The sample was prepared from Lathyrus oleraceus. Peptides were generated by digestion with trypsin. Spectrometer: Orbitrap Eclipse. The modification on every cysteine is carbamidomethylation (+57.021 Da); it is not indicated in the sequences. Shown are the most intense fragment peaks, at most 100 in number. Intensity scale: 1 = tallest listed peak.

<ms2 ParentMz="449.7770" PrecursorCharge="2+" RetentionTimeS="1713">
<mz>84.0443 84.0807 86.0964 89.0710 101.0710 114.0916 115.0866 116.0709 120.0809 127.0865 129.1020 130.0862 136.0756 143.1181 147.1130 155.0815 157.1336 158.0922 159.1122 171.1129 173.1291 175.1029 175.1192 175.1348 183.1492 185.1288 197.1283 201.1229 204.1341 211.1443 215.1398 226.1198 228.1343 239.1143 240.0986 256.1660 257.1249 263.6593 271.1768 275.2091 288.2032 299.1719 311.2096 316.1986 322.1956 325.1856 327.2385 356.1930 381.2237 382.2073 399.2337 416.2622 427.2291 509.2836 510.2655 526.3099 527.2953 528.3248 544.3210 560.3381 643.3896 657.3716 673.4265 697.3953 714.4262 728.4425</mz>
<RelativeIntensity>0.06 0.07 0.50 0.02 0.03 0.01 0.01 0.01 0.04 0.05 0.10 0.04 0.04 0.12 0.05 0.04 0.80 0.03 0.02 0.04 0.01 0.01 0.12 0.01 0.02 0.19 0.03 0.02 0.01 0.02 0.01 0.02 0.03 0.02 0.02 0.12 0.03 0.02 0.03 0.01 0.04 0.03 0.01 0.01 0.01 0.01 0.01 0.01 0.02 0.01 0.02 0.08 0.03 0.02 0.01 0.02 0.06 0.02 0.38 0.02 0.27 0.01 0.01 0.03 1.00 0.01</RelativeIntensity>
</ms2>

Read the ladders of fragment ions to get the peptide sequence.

The precursor appears at m/z 449.7770 with charge 2+; its neutral mass is 897.539 Da.

The y series goes from the C-terminus, and its starting value is water plus a proton (19.018):
y1 175.1192: +156.1014 = R
y2 288.2032: +113.0840 = L/I
y3 416.2622: +128.0590 = Q
y4 544.3210: +128.0588 = Q
y5 643.3896: +99.0686 = V
y6 714.4262: +71.0366 = A
What is left from the last y ion to MH+: 184.12 = possibly A + L/I

The b ions, taken from the N-terminus, build up from a proton (1.007):
b2 185.1288: +184.1215 = possibly A + L/I
b3 256.1660: +71.0372 = A

Partial sequence: [184.1215 Da]AVQQLR. L stands for leucine or isoleucine, which have the same mass.

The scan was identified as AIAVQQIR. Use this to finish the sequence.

184.1215 Da is AI, whose residues add up to 184.121.
Peptide mass: 897.540 Da (calculated).

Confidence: very strong
Assignments:
- 84.0443: imm Q-17
- 86.0964: imm L/I
- 101.0710: imm Q
- 143.1181: internal-AV-28
- 157.1336: a2
- 158.0922: y1-17
- 171.1129: internal-AV
- 175.1192: y1
- 185.1288: b2
- 228.1343: internal-VQ
- 256.1660: b3
- 257.1249: internal-QQ
- 271.1768: y2-17
- 288.2032: y2
- 299.1719: internal-AVQ
- 322.1956: y5^2
- 356.1930: internal-VQQ
- 399.2337: y3-17
- 416.2622: y3
- 427.2291: internal-AVQQ
- 526.3099: y4-18
- 527.2953: y4-17
- 544.3210: y4
- 643.3896: y5
- 697.3953: y6-17
- 714.4262: y6